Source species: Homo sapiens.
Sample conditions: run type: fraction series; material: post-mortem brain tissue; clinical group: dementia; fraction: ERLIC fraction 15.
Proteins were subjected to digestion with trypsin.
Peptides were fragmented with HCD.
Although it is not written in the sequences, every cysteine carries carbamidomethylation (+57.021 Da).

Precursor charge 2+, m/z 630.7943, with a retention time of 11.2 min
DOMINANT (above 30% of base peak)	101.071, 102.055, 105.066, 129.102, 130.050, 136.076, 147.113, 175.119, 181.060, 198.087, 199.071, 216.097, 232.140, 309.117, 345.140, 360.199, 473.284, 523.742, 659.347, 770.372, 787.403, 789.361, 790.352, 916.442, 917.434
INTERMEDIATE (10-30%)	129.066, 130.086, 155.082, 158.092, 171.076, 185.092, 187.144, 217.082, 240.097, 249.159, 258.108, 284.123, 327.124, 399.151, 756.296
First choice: [Acetyl]-SSQEQGELQGR - 99%
Modifications: acetylation on the N-terminus
Elemental formula: C49H81N17O22
Calculated mass: 1259.5742 Da
Organism: Homo sapiens
Measured neutral mass: 1259.574 Da
What each peak is:
101.07	immonium Q
102.06	a_1
130.05	b_1
158.09	y_1-NH3
175.12	y_1
198.09	internal-SQ-H2O
199.07	b_2-H2O
216.10	internal-SQ
217.08	b_2
232.14	y_2
240.10	internal-QE-H2O
258.11	internal-QE
345.14	b_3
360.20	y_3
473.28	y_4
659.35	y_6
770.37	y_7-NH3
787.40	y_7
916.44	y_8